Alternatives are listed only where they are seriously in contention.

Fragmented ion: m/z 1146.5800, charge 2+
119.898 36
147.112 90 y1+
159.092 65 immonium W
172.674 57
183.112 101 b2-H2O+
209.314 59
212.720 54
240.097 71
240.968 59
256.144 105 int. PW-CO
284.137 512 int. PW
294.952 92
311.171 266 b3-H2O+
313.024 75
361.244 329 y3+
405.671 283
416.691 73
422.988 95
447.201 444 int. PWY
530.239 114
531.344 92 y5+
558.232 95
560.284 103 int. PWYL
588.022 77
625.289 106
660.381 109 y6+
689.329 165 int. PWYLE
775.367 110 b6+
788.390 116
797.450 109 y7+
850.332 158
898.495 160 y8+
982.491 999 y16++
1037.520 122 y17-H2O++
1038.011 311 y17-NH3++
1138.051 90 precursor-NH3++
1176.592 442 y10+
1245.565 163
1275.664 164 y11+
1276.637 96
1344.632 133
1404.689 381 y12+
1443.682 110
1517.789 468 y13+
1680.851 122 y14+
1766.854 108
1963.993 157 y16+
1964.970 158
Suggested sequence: VTQPWYLEVDYTHEAVTIK (secure, 99%)
Modifications: none
Chemical formula: C107H158N24O32
Source protein: Immunoglobulin superfamily member 6 (IGSF6, O95976)
Protein positions: 32-50
Taxon: Homo sapiens

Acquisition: Organism(s): Homo sapiens. Spectra were acquired by HCD fragmentation.